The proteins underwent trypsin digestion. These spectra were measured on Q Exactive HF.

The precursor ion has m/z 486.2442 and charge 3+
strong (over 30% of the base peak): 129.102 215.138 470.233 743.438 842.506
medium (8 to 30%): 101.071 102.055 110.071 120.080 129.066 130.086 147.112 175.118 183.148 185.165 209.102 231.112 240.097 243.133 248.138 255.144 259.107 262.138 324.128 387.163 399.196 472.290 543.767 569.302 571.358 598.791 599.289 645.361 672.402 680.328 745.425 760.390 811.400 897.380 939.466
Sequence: LEQFGANQVAHDK, probability 0.99
Formula: C63H97N19O21
Error: +0.1 ppm
Matched intensity: 56%
Backbone bonds with an ion: 9 of 12
Precursor neutral mass: 1455.711 Da
Order not fixed by the main ion series: L1-E2, G5-A6, N7-Q8
Fragment assignments:
129.102,y1-H2O
215.138,a2
470.233,y4
110.071,immonium H
399.196,y3
101.071,immonium Q
120.080,immonium F
243.133,b2
569.302,y5
262.138,y2
939.466,y9
811.400,y7
599.289,y11-H2O++ iso1
147.112,y1
130.086,y1-NH3
598.791,y11-H2O++
543.767,y10++
680.328,y6-NH3
324.128,internal AHD
102.055,immonium E